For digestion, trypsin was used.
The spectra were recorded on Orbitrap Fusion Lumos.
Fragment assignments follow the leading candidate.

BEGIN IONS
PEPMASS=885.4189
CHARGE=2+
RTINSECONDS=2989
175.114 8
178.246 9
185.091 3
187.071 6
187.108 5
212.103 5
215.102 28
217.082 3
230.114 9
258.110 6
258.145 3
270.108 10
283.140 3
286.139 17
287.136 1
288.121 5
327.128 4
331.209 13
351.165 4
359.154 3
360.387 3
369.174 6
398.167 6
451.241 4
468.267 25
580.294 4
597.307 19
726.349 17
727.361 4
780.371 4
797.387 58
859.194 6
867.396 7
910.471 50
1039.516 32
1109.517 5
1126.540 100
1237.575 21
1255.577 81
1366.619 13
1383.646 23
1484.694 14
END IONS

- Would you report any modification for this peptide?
  No, none.

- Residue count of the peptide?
  Its length is 16 residues.

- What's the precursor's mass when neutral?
  1768.823 Da, obtained as 2 × (m/z − 1.00728).

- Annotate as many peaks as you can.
  331.209 is y3, 468.267 is y4, 597.307 is y5, 726.349 is y6, 797.387 is y7, 910.471 is y8, 1039.516 is y9, 1126.540 is y10, 1255.577 is y11, 1383.646 is y12, 1484.694 is y13, 215.102 is b2, 286.139 is b3, 451.241 is y4-NH3, 1109.517 is y10-NH3, 1237.575 is y11-H2O, 1366.619 is y12-NH3, 369.174 is b4-H2O, 187.108 is a2, 258.145 is a3, 187.071 is internal-DA, 212.103 is internal-TQ-H2O, 217.082 is internal-ES, 230.114 is internal-TQ, 258.110 is internal-QE, 359.154 is internal-TQE

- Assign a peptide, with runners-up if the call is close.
  - VDATQESELAEEHGVR [99%]

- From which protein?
  protein disulfide-isomerase (g.27572, A0A1B6FNJ8, Cuerna arida), residues 82 to 97; it is shared, with other genes numbering 1.

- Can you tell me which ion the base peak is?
  Identity of m/z 1126.540: y10 - the last 10 residues (SELAEEHGVR), charge 1+.

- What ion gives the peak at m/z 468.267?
  The peak at m/z 468.267 is the ion y4, which here means the last 4 residues (HGVR), charge 1+.

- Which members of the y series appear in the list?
  y3, y4, y5, y6, y7, y8, y9, y10, y11, y12 and y13.